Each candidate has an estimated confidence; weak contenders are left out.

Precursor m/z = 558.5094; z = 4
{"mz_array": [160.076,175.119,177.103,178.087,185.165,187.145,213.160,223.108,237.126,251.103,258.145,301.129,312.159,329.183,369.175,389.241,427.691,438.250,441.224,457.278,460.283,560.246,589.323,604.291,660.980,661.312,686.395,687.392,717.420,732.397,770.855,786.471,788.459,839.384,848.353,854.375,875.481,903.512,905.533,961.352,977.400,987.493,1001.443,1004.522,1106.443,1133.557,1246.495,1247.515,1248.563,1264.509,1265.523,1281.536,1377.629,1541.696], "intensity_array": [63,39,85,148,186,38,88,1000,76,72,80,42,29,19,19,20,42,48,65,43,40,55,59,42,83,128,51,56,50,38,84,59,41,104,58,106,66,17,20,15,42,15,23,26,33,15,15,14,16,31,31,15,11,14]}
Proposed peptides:
1. SYGFVHYEDEESAKEAIEK - 99%
Precursor error: +0.8 ppm; Explained intensity: 60%; From protein: Polyadenylate-binding protein (PF3D7_1224300, Q8I5H4); Location: 145-163; Organism: Plasmodium falciparum
Annotation:
223.108,a2
661.312,y17^3 M+1
854.375,b7
839.384,y14^2
770.855,y13^2
660.980,y17^3
258.145,y2-H2O
251.103,b2
875.481,y8
441.224,internal-GFVH
589.323,y5
717.420,y6
438.250,y8^2
301.129,internal-HY
427.691,b7^2
788.459,y7
460.283,y4
1004.522,y9
389.241,y3
329.183,internal-AKE
1133.557,y10
987.493,y9-NH3
1377.629,y12

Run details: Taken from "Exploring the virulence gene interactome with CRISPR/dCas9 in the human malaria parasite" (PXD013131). Sample from Plasmodium falciparum 3D7. Peptides were produced with trypsin as the protease. Fragment spectra were generated by HCD and measured on Q Exactive HF-X.